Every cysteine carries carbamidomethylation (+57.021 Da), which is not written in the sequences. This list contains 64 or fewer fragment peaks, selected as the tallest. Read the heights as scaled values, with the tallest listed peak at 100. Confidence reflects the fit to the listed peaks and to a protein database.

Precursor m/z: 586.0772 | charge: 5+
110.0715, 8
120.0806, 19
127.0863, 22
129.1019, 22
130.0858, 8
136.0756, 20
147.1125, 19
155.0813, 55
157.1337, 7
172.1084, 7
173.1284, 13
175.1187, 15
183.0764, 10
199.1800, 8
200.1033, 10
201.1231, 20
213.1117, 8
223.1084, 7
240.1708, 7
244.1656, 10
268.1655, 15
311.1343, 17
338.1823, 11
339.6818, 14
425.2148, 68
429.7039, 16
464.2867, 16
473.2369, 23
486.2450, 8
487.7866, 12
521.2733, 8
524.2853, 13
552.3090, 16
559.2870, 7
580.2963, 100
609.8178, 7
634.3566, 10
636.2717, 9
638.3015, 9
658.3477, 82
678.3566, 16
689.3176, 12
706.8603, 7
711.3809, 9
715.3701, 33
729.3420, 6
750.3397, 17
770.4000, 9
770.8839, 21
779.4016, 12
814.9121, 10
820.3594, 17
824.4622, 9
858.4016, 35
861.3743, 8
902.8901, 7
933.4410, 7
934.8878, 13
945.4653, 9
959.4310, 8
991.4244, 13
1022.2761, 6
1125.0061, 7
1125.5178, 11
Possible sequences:
- GPILM[Oxidation]ELQTYRYHGHSM[Oxidation]SDPGVSYR: high
Mods: oxidation on M5 and oxidation on M17 | Precursor mass error: -1.4 ppm | Backbone bonds with an ion: 8 of 24 | Measured neutral mass: 2925.350 Da | Order not shown by the fragments: G1-P2, L4-G14, H15-D19, P20-G21
Peaks accounted for:
110.0715  imm H
127.0863  a2
136.0756  imm Y
155.0813  b2
175.1187  y1
213.1117  y3(2+)
240.1708  a3
268.1655  b3
338.1823  y2
339.6818  y6(2+)
425.2148  y3
464.2867  b5-64
524.2853  y4
559.2870  b14(3+)
678.3566  y6
750.3397  b19(3+)
1125.0061  b19(2+)

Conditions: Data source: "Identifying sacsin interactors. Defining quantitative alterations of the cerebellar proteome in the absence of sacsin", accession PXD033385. The study's record names Homo sapiens and Mus musculus. Enzyme used for proteolysis: trypsin. Ions fragmented via HCD.